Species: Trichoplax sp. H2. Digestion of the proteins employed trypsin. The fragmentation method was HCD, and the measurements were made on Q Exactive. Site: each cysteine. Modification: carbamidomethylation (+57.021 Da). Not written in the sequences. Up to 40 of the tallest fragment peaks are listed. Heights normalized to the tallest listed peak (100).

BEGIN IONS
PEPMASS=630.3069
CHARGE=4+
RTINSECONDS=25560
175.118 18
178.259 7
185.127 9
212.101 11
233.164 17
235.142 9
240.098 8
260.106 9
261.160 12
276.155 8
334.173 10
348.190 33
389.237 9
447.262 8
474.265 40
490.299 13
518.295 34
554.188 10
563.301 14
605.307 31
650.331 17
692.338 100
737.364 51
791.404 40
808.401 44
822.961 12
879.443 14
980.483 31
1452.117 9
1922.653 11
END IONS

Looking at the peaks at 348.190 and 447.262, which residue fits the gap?
Measured gap 99.072 versus residue mass 99.068: a match to valine (V).

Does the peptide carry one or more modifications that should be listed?
Negative.

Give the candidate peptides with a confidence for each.
LAYVALDFEQEMQTAASSSSLEK - 99%

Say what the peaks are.
185.127,b2
260.106,MQ internal
276.155,y2
334.173,AYV internal
348.190,b3
389.237,y3
447.262,b4
490.299,a5
518.295,b5
563.301,y5
650.331,y6
737.364,y7
808.401,y8
879.443,y9
980.483,y10

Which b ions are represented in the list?
b2, b3, b4 and b5.